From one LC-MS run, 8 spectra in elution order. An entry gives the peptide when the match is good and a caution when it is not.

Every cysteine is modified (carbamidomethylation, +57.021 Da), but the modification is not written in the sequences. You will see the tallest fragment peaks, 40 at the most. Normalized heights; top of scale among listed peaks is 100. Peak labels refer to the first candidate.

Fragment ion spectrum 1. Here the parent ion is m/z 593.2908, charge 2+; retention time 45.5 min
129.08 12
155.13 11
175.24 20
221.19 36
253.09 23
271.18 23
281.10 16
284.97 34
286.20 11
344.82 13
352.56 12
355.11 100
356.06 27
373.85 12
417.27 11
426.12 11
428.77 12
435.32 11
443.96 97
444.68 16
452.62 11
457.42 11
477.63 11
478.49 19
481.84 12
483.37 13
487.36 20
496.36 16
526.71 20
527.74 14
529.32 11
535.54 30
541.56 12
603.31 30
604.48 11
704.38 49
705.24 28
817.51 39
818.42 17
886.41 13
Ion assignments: y1 +R at 175.24 | y3 +NK at 417.27 | y5 +SV at 603.31 | y6 +T at 704.38 | y7 +I at 817.51 | y8-H2O at 886.41 | y8-H2O^2+ at 443.96 | y9-H3PO4^2+ at 487.36 | b3-H3PO4 at 271.18 | b9-H3PO4^2+ at 457.42 | y5 isotope at 604.48 | y6 isotope at 705.24 | y7 isotope at 818.42
Putative IDs:
- NS[Phospho]SITSVNKR (likely)
- NSS[Phospho]ITSVNKR (unlikely)
The peaks do not settle the modification site.

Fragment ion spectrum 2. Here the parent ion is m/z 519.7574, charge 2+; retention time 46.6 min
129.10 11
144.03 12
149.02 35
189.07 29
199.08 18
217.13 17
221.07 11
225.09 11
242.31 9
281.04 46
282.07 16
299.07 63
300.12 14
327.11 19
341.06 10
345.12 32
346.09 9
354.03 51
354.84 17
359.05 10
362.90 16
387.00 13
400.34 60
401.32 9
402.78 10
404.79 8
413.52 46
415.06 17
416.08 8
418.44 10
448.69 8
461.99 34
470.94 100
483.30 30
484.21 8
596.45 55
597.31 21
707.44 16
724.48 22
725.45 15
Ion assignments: y3 +PRK at 400.34 | b2 +DT at 217.13 | b3 +Q at 345.12 | y1-H2O at 129.10 | y4-H3PO4 at 483.30 | y4-H3PO4^2+ at 242.31 | y5-H3PO4 at 596.45 | y5-H3PO4^2+ at 299.07 | y6-H3PO4 at 724.48 | y6-H3PO4^2+ at 362.90 | y7-H3PO4^2+ at 413.52 | b2-H2O at 199.08 | b3-H2O at 327.11 | a2 at 189.07 | prec-H3PO4^2+ at 470.94 | y3 isotope at 401.32 | y4-H3PO4 isotope at 484.21 | y5-H3PO4 isotope at 597.31
Putative IDs:
- DTQLT[Phospho]PRK (probable)

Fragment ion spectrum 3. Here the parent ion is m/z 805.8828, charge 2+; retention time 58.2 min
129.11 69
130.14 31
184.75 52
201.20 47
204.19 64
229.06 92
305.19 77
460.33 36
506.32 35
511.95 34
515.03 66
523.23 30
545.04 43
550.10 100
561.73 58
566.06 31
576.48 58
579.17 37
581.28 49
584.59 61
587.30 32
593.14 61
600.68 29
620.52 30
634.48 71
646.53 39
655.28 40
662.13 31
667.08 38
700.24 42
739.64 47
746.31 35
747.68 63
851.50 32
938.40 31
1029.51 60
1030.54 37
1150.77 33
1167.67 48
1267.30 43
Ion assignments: y2 +GK at 204.19 | y3 +T at 305.19 | y9 at 1029.51 | b2 +EV at 229.06 | y1-H2O at 129.11 | b6-H3PO4 at 581.28 | b12-H3PO4^2+ at 655.28 | a2 at 201.20 | y9 isotope at 1030.54
Putative IDs:
- EVVSS[Phospho]PENREVTGK (probable)
- EVVS[Phospho]SPENREVTGK (unlikely)
The peaks do not settle the modification site.

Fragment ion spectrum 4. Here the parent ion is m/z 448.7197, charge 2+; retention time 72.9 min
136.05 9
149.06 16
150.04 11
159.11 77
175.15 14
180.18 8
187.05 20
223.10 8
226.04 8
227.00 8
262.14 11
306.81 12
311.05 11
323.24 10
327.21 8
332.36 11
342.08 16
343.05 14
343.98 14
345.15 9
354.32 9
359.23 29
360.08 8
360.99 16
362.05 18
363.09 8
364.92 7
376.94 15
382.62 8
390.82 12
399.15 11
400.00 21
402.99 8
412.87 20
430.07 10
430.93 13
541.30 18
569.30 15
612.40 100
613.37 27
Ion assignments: y1 +R at 175.15 | y2 +S at 262.14 | y3 +P at 359.23 | b2 +SV at 187.05 | y5-H3PO4 at 541.30 | y6-H3PO4 at 612.40 | b4-H3PO4 at 327.21 | a2 at 159.11 | prec-H3PO4^2+ at 400.00 | y3 isotope at 360.08 | y6-H3PO4 isotope at 613.37
Putative IDs:
- SVAS[Phospho]LPSR (probable)

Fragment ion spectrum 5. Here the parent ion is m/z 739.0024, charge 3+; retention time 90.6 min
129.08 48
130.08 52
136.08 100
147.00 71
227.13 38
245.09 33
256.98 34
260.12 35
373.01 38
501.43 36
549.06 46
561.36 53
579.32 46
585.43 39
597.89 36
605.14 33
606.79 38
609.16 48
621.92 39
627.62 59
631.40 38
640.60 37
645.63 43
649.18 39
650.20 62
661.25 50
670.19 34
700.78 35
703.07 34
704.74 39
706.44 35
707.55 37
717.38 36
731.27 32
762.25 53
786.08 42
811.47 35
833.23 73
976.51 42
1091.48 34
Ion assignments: none made
Putative IDs: unknown

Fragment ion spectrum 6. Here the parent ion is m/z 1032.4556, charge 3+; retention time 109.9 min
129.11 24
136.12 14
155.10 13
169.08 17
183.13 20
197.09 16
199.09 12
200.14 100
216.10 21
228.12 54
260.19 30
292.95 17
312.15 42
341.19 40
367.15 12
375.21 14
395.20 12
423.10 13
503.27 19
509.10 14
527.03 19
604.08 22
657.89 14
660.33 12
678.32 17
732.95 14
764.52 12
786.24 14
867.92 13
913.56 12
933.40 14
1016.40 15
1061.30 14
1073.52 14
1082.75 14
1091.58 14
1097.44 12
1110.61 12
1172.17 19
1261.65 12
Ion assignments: y2 +IK at 260.19 | y3 +D at 375.21 | y4 +K at 503.27 | y11 at 1261.65 | b2 +NL at 228.12 | b3 +L at 341.19 | b8 at 933.40 | b18^2+ at 1082.75 | y1-H2O at 129.11 | a2 at 200.14 | Imm-Y at 136.12
Putative IDs:
- NLLTNT[Phospho]PVDYEYESDAEEEQGDKDIK (possible)
- NLLTNTPVDYEYES[Phospho]DAEEEQGDKDIK (unlikely)
- NLLTNTPVDYEY[Phospho]ESDAEEEQGDKDIK (unlikely)
The peaks do not settle the modification site.

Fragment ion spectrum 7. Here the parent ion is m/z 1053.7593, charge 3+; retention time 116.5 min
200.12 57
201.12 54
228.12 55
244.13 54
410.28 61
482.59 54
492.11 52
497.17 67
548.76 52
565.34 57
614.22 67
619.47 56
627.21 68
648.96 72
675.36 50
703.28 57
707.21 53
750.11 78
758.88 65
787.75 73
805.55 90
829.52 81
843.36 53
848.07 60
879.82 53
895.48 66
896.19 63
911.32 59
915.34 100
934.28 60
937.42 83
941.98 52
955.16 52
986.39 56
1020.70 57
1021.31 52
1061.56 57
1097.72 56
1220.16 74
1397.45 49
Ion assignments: none made
Putative IDs: no confident match

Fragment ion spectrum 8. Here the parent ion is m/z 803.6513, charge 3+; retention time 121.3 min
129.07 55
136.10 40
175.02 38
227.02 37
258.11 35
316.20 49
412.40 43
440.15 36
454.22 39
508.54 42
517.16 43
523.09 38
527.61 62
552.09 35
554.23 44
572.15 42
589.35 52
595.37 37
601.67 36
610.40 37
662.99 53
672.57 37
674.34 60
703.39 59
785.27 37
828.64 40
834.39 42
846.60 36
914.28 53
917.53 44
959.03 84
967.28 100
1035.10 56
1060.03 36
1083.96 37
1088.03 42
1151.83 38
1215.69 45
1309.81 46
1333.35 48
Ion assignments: none made
Putative IDs: unassigned

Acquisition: The analysed material came from Saccharomyces cerevisiae. Cleaved with trypsin. The data come from Orbitrap Fusion Lumos. Fragment m/z values are accurate only to about 0.5.